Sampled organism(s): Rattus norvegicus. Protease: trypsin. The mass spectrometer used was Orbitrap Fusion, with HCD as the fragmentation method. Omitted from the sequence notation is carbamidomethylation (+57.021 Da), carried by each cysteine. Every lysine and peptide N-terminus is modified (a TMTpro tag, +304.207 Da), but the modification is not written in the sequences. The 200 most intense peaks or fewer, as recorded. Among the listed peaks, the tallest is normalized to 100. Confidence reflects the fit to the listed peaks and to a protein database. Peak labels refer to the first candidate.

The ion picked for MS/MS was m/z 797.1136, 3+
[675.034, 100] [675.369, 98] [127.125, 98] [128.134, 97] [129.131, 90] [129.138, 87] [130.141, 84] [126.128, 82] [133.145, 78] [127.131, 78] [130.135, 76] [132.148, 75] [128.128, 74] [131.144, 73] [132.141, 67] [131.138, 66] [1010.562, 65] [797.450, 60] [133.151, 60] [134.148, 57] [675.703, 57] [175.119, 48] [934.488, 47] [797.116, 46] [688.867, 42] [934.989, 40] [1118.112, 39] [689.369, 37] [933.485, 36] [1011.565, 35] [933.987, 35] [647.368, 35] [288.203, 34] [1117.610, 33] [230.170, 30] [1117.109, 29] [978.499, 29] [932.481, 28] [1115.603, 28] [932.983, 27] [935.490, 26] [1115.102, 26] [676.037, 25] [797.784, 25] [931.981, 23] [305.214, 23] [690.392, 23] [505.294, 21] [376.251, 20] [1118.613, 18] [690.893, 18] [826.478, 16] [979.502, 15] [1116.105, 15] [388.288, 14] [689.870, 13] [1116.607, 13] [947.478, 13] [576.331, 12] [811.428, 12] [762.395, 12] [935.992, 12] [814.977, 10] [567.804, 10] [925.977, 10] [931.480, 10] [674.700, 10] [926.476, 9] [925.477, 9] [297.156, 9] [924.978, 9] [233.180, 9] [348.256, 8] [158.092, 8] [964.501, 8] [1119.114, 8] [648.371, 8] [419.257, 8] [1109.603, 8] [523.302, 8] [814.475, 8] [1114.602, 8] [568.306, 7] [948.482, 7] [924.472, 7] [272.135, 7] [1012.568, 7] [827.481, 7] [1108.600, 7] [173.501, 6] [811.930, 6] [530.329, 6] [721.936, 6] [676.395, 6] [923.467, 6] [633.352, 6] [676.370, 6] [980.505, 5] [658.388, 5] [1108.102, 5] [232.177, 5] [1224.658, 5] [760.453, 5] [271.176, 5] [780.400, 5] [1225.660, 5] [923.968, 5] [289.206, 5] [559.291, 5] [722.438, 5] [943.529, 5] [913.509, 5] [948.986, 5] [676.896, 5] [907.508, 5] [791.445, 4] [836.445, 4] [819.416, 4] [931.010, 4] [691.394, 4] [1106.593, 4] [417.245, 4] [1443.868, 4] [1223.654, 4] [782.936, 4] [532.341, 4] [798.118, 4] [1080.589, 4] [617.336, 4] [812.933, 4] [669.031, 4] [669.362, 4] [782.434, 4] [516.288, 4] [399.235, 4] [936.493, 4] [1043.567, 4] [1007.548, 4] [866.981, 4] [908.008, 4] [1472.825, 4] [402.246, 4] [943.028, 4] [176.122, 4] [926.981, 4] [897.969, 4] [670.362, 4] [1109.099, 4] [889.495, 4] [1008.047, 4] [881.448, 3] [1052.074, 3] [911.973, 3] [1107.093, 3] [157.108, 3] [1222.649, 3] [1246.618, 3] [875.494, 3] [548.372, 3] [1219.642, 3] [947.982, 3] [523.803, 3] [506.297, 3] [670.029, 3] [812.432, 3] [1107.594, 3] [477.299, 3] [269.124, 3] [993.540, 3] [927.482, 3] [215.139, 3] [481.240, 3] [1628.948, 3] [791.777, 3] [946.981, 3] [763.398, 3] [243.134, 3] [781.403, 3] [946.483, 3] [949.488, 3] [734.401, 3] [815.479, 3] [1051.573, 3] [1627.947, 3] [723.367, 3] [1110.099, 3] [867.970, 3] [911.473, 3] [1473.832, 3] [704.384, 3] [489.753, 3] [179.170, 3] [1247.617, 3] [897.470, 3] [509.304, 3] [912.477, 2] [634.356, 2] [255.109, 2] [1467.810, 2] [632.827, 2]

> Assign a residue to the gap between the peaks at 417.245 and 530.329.
Gap: 113.084 | Match: leucine or isoleucine (L/I) | Residue mass: 113.084

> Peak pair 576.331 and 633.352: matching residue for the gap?
A residue mass of 57.021, that of glycine (G), matches the observed gap of 57.021.

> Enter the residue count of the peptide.
17 residues.

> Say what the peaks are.
reporter ion 126.128, reporter ion 127.125, reporter ion 127.131, reporter ion 128.128, reporter ion 128.134, reporter ion 129.131, reporter ion 129.138, reporter ion 130.135, reporter ion 130.141, reporter ion 131.138, reporter ion 131.144, reporter ion 132.141, reporter ion 132.148, reporter ion 133.145, reporter ion 133.151, reporter ion 134.148, y1-H2O 157.108, y1-NH3 158.092, y1 175.119, y1 iso1 176.122, y2-NH3 271.176, y2 288.203, y2 iso1 289.206, internal PAQ 297.156, tag ion 305.214, a1 348.256, b1 376.251, y3-H2O 399.235, y3 417.245, a2 477.299, internal PSPAQ 481.240, b2 505.294, b2 iso1 506.297, y4 530.329, b3 576.331, b4 633.352, b4 iso1 634.356, y5 658.388, b8²⁺ 690.392, b8²⁺ iso1 690.893, b8²⁺ iso2 691.394, y10²⁺ 721.936, y10²⁺ iso1 722.438, a5 734.401, b5 762.395, b5 iso1 763.398, b10²⁺ 782.434, b10²⁺ iso1 782.936, p-NH3³⁺ 791.445, p-NH3³⁺ iso1 791.777, p³⁺ 797.116, p³⁺ iso1 797.450, p³⁺ iso2 797.784, p³⁺ iso3 798.118, y12²⁺ 814.475, y12²⁺ iso1 814.977, y12²⁺ iso2 815.479, b6 819.416, y7 826.478, y7 iso1 827.481, y14²⁺ 907.508, y14²⁺ iso1 908.008, y8 913.509, y15²⁺ 943.028, y15²⁺ iso1 943.529, b7 947.478, b7 iso1 948.482, b7 iso2 949.488, y9-NH3 993.540, y16²⁺ 1007.548, y16²⁺ iso1 1008.047, y9 1010.562, y9 iso1 1011.565, y9 iso2 1012.568, b15²⁺ 1051.573, b15²⁺ iso1 1052.074, y12 1627.947, y12 iso1 1628.948

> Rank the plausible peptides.
1. AEAGEGQKPSPAQLELR | 0.99

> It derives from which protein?
Pyridoxal kinase (Pdxk, O35331), residues 276 to 292 (other genes whose proteins hold it: 1).

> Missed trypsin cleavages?
Zero missed sites.

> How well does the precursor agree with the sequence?
Calculated m/z: 797.1159; error: -2.9 ppm.

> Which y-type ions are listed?
y1, y2, y3, y4, y5, y7, y8, y9, y10, y12, y14, y15 and y16.